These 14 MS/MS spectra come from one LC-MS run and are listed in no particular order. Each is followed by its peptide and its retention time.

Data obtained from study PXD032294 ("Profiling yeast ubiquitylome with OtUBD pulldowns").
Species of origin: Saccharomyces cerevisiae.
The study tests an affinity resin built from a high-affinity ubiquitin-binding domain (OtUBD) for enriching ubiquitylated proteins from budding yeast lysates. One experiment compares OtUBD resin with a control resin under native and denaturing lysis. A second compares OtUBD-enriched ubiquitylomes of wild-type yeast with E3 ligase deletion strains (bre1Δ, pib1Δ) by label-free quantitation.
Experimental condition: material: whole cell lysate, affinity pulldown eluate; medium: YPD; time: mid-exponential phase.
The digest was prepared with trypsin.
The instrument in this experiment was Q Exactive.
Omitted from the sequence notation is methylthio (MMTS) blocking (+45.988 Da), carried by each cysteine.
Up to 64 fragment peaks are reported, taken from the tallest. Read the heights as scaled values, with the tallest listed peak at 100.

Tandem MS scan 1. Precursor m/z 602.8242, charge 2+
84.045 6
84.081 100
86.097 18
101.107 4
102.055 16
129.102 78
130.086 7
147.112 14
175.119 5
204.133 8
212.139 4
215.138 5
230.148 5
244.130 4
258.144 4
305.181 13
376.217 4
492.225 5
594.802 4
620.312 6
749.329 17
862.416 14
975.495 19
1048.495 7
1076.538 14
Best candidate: KTLIEDEATGK (confidence 0.99)
Marked peaks:
* 84.081 = imm(K-NH3)
* 129.102 = y1-H2O
* 975.495 = y9
* 86.097 = imm(L/I)
* 749.329 = y7
* 102.055 = imm(E)
* 147.112 = y1
* 862.416 = y8
* 1076.538 = y10
* 305.181 = y3
* 204.133 = y2
* 130.086 = y1-NH3
* 84.045 = imm(E-H2O)
* 230.148 = b2
* 101.107 = a1
* 244.130 = y5-H2O²⁺
* 376.217 = y4
* 212.139 = b2-H2O
Retention time: 49.2 min

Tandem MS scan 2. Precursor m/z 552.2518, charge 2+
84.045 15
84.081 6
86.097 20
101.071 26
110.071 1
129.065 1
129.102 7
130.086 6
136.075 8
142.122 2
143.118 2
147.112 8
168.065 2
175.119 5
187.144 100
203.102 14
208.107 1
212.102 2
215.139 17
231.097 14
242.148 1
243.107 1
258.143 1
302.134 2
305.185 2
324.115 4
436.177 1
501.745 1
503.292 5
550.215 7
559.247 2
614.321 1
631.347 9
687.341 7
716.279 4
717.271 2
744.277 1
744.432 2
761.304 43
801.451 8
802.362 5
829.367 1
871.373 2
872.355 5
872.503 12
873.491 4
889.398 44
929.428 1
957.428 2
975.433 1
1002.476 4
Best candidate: TLQPNPECR (confidence 0.98)
Marked peaks:
* 187.144 = a2
* 761.304 = y6
* 101.071 = imm(Q)
* 86.097 = imm(L/I)
* 215.139 = b2
* 84.045 = imm(E-H2O)
* 550.215 = y4
* 175.119 = y1
* 324.115 = y2
* 212.102 = internal-PN
* 744.277 = y6-NH3
* 436.177 = y7-H2O²⁺
* 242.148 = internal-LQ
Retention time: 59.5 min

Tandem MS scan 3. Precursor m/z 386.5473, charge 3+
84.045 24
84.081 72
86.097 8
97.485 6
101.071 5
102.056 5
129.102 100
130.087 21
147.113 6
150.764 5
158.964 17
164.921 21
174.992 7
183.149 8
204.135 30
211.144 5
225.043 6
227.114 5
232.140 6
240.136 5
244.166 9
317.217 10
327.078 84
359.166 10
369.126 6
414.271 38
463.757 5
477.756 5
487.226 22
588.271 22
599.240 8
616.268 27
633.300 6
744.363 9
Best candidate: SRDQEKPLGK (confidence 0.99)
Marked peaks:
* 129.102 = y1-H2O
* 84.081 = imm(K-NH3)
* 414.271 = y4
* 204.135 = y2
* 616.268 = b5
* 84.045 = imm(E-H2O)
* 588.271 = a5
* 487.226 = b4
* 130.087 = y1-NH3
* 317.217 = y3
* 359.166 = b3
* 744.363 = b6
* 599.240 = b5-NH3
* 86.097 = imm(L/I)
* 147.113 = y1
* 477.756 = b8²⁺
* 102.056 = imm(E)
* 227.114 = b2-NH3
* 101.071 = imm(Q)
Retention time: 22.0 min

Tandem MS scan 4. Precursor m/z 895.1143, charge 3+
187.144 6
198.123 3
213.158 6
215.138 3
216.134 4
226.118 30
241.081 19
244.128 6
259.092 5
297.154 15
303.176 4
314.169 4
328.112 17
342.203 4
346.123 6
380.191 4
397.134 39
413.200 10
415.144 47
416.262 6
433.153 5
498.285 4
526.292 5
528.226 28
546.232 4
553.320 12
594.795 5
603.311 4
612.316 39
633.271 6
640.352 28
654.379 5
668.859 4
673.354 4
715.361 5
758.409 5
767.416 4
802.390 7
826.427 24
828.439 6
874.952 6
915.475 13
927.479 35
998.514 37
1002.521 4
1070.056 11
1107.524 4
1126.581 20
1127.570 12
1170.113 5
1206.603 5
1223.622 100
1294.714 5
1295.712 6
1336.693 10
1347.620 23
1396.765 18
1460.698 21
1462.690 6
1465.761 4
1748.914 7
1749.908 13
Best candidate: (ac)-SESSISSSKPSVELPQATWSHLQR (confidence 0.99)
Marked peaks:
* 1223.622 = y10
* 415.144 = b4-H2O
* 612.316 = y10²⁺
* 998.514 = y8
* 927.479 = y7
* 226.118 = internal-PQ
* 640.352 = y5
* 528.226 = b5-H2O
* 826.427 = y6
* 1347.620 = b13
* 1460.698 = b14
* 1126.581 = y9
* 241.081 = b2-H2O
* 328.112 = b3-H2O
* 297.154 = internal-PQA
* 1749.908 = y15 13C
* 553.320 = y4
* 413.200 = internal-PSVE
* 1336.693 = y11
* 1748.914 = y15
* 874.952 = y15²⁺
* 633.271 = b6
* 416.262 = y3
* 346.123 = b3
* 433.153 = b4
* 1206.603 = y10-NH3
* 259.092 = b2
* 603.311 = y10-H2O²⁺
* 1465.761 = y12
* 342.203 = internal-VEL
* 303.176 = y2
* 668.859 = y11²⁺
* 546.232 = b5
* 216.134 = internal-SK
* 198.123 = internal-PQ-CO
Retention time: 116.3 min

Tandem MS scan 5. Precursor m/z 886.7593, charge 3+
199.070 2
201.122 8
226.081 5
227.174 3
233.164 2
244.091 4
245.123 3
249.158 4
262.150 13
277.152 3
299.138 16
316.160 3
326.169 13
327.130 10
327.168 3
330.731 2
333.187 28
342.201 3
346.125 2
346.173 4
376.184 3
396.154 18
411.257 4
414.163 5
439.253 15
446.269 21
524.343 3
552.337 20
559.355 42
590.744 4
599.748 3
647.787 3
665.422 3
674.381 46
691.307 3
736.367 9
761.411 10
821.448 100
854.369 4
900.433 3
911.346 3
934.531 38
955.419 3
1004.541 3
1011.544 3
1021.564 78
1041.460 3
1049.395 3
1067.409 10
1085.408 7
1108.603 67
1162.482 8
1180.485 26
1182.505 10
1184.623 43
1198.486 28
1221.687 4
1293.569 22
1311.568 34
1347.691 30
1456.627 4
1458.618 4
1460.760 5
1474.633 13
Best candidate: ENTDENAHSSLIYYSLFDLIASR (confidence 0.99)
Marked peaks:
* 821.448 = y7
* 1021.564 = y9
* 674.381 = y6
* 1184.623 = y10
* 559.355 = y5
* 934.531 = y8
* 1311.568 = b12
* 1347.691 = y11
* 333.187 = y3
* 1198.486 = b11
* 1180.485 = b11-H2O
* 1293.569 = b12-H2O
* 446.269 = y4
* 396.154 = internal-YYS-H2O
* 1474.633 = b13
* 262.150 = y2
* 327.130 = b3-H2O
* 1067.409 = b10-H2O
* 201.122 = internal-SL
* 1085.408 = b10
* 226.081 = b2-H2O
* 1460.760 = y12
* 414.163 = internal-YYS
* 590.744 = b11-H2O²⁺
* 1456.627 = b13-H2O
* 249.158 = internal-IY-CO
* 244.091 = b2
* 1041.460 = b18-H2O²⁺
* 911.346 = b8
* 245.123 = y2-NH3
* 227.174 = internal-LI
* 1004.541 = y9-NH3
* 376.184 = internal-LFD
* 316.160 = y3-NH3
* 599.748 = b11²⁺
* 277.152 = internal-IY
* 342.201 = internal-DLI
* 346.125 = internal-TDE
Retention time: 164.4 min

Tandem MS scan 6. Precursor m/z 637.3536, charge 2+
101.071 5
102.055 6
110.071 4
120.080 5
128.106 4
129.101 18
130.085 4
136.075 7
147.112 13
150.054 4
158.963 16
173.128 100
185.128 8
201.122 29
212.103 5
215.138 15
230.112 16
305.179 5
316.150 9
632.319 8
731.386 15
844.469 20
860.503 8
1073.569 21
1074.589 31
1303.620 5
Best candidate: TVTQLVNELEK (confidence 0.99)
Marked peaks:
* 173.128 = a2
* 201.122 = b2
* 1073.569 = y9
* 844.469 = y7
* 129.101 = y1-H2O
* 230.112 = internal-TQ
* 731.386 = y6
* 147.112 = y1
* 632.319 = y5
* 102.055 = imm(E)
* 212.103 = internal-TQ-H2O
* 101.071 = imm(Q)
* 130.085 = y1-NH3
Retention time: 114.5 min

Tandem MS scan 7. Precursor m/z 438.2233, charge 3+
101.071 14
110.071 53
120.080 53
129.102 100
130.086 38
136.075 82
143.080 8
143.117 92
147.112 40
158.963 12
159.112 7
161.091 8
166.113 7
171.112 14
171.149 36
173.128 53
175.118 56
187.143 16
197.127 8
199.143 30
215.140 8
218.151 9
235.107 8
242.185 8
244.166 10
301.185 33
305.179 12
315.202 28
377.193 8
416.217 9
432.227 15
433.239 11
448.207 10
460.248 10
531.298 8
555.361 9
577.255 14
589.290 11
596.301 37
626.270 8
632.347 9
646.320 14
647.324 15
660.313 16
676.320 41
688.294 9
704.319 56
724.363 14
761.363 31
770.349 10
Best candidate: LKEAM(ox)GAYQSAK (confidence 0.99)
Marked peaks:
* 129.102 = y1-H2O
* 136.075 = imm(Y)
* 147.112 = y1
* 130.086 = y1-NH3
* 596.301 = y5
* 101.071 = imm(Q)
* 724.363 = y7
* 646.320 = b6
* 305.179 = y3
* 433.239 = y4
* 218.151 = y2
* 416.217 = y4-NH3
* 242.185 = b2
Retention time: 32.8 min

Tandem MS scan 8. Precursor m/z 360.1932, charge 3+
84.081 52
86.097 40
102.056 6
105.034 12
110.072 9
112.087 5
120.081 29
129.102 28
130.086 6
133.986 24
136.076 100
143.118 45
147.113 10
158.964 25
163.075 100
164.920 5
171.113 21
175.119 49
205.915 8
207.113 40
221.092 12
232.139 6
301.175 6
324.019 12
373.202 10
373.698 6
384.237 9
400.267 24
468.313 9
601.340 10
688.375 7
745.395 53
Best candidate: VAYGSSNPKR (confidence 0.99)
Marked peaks:
* 136.076 = imm(Y)
* 745.395 = y7
* 84.081 = imm(K-NH3)
* 175.119 = y1
* 143.118 = a2
* 400.267 = y3
* 171.113 = b2
* 221.092 = internal-YG
* 373.202 = y7²⁺
* 601.340 = y5
* 688.375 = y6
* 301.175 = y5²⁺
* 112.087 = imm(R-NH3)
Retention time: 25.8 min

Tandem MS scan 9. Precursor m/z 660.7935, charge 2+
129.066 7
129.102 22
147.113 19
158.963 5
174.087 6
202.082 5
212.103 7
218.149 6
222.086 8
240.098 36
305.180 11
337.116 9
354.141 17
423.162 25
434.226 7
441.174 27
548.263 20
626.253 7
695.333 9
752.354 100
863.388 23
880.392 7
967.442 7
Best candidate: (pyro)-QQNSQGFNESAK (confidence 0.99)
Marked peaks:
* 752.354 = y7
* 240.098 = b2
* 441.174 = b4
* 423.162 = b4-H2O
* 863.388 = y8-NH3
* 129.102 = y1-H2O
* 548.263 = y5
* 147.113 = y1
* 354.141 = b3
* 305.180 = y3
* 337.116 = b3-NH3
* 695.333 = y6
* 222.086 = b2-H2O
* 212.103 = a2
* 626.253 = b6
* 434.226 = y4
* 967.442 = y9
* 218.149 = y2
* 174.087 = internal-NS-CO
* 202.082 = internal-NS
Retention time: 43.1 min

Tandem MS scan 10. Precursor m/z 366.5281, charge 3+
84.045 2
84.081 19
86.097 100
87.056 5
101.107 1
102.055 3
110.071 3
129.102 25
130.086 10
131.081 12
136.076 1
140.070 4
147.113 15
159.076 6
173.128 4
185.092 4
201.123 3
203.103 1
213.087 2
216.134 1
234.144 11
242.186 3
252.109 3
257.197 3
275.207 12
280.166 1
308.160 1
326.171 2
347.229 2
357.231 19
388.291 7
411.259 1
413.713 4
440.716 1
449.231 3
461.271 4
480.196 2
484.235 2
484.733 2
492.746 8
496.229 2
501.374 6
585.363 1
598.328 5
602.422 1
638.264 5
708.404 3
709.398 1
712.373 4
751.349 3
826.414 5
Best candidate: ISANNHNISK (confidence 0.99)
Marked peaks:
* 86.097 = imm(L/I)
* 129.102 = y1-H2O
* 84.081 = imm(K-NH3)
* 147.113 = y1
* 131.081 = internal-SA-CO
* 234.144 = y2
* 130.086 = y1-NH3
* 492.746 = y9²⁺
* 159.076 = internal-SA
* 87.056 = imm(N)
* 826.414 = y7
* 598.328 = y5
* 173.128 = a2
* 712.373 = y6
* 461.271 = y4
* 413.713 = y7²⁺
* 751.349 = b7
* 110.071 = imm(H)
* 252.109 = internal-NH
* 449.231 = y8²⁺
* 201.123 = b2
* 484.733 = y9-NH3²⁺ 13C
* 480.196 = internal-NNHN
* 484.235 = y9-NH3²⁺
* 347.229 = y3
* 440.716 = y8-NH3²⁺
* 101.107 = imm(K)
* 216.134 = y2-H2O
Retention time: 30.1 min

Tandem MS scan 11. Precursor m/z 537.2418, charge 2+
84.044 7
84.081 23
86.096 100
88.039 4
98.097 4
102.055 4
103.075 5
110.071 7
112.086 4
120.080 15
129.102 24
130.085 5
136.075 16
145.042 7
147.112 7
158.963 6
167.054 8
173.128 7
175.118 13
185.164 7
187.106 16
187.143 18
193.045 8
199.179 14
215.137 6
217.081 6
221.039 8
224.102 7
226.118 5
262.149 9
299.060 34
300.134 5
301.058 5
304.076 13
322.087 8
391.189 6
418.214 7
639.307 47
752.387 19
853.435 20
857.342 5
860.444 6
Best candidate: ACTLTFESR (confidence 0.99)
Marked peaks:
* 86.096 = imm(L/I)
* 639.307 = y5
* 853.435 = y7
* 752.387 = y6
* 187.143 = internal-TL-CO
* 120.080 = imm(F)
* 304.076 = b3-H2O
* 175.118 = y1
* 262.149 = y2
* 193.045 = a2
* 221.039 = b2
* 322.087 = b3
* 84.044 = imm(E-H2O)
* 418.214 = y7-H2O²⁺
* 215.137 = internal-TL
* 391.189 = y3
* 217.081 = internal-ES
* 102.055 = imm(E)
* 112.086 = imm(R-NH3)
Retention time: 99.8 min

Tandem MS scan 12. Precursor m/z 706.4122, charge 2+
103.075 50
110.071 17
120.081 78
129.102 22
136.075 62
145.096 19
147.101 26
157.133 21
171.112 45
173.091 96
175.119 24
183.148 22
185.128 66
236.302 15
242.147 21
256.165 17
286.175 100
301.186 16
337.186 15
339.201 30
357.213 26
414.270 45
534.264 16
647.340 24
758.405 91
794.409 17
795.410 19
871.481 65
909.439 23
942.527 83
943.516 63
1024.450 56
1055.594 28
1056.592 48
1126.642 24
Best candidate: TALALAISQELGPK (confidence 0.99)
Marked peaks:
* 286.175 = b3
* 173.091 = b2
* 758.405 = y7
* 942.527 = y9
* 185.128 = internal-AL
* 871.481 = y8
* 414.270 = y4
* 171.112 = internal-LG
* 339.201 = b4-H2O
* 357.213 = b4
* 1126.642 = y11
* 129.102 = y1-H2O
* 157.133 = internal-AL-CO
* 145.096 = a2
* 256.165 = internal-ALA
* 301.186 = y3
Retention time: 133.4 min

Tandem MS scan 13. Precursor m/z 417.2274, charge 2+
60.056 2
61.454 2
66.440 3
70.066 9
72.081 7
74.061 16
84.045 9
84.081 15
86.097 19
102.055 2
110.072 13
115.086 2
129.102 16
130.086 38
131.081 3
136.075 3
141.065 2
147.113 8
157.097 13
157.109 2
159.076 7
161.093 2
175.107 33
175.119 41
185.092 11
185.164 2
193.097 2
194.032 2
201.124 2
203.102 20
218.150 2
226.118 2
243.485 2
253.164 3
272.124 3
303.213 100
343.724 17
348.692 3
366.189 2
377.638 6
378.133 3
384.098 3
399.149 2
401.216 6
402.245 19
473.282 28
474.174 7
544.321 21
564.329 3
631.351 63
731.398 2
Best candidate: TTSAAGGIR (confidence 0.99)
Marked peaks:
* 631.351 = y7
* 175.119 = y1
* 175.107 = a2
* 473.282 = y5
* 544.321 = y6
* 203.102 = b2
* 402.245 = y4
* 86.097 = imm(L/I)
* 74.061 = a1
* 185.092 = b2-H2O
* 159.076 = internal-SA
* 272.124 = b3-H2O
* 131.081 = internal-SA-CO
* 157.109 = y1-H2O
* 141.065 = internal-SA-H2O
Retention time: 28.5 min

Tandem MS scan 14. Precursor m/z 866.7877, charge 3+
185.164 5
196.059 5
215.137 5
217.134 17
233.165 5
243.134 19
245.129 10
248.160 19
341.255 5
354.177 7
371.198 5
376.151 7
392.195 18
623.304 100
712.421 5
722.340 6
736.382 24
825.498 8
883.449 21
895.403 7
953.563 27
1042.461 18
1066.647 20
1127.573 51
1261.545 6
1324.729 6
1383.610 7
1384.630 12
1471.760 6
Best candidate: KLVLEELQLEEM(ox)PFFIPYDTK (confidence 0.99)
Marked peaks:
* 623.304 = y5
* 1127.573 = y9
* 953.563 = b8
* 736.382 = y6
* 883.449 = y7
* 1066.647 = b9
* 248.160 = y2
* 243.134 = internal-LE
* 392.195 = internal-PFF
* 217.134 = internal-PF-CO
* 245.129 = internal-PF
* 825.498 = b7
* 376.151 = internal-PYD
* 1324.729 = b11
* 1471.760 = b12
* 341.255 = b3
* 712.421 = b6
* 215.137 = internal-LE-CO
Retention time: 158.7 min